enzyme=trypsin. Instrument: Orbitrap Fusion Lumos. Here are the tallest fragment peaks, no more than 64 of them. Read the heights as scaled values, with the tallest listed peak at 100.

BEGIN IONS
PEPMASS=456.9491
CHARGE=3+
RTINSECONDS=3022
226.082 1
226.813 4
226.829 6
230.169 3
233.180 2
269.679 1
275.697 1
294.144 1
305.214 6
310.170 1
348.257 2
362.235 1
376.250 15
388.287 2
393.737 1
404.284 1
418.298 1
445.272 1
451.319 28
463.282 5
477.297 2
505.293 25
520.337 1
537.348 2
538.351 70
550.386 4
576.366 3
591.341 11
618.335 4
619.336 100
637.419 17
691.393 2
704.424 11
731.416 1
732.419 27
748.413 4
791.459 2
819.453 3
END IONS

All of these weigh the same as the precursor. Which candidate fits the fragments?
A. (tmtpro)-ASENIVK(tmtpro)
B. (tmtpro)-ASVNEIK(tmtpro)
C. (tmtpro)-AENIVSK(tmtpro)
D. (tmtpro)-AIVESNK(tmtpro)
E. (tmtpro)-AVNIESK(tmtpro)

Select C ((tmtpro)-AENIVSK(tmtpro)).

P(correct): 98%
Explained peaks:
- 619.336: b3
- 538.351: y2
- 451.319: y1
- 732.419: b4
- 505.293: b2
- 637.419: y3
- 376.250: b1
- 704.424: a4
- 591.341: a3
- 305.214: tag ion
- 477.297: a2
- 348.257: a1
- 269.679: y2++
- 520.337: y2-H2O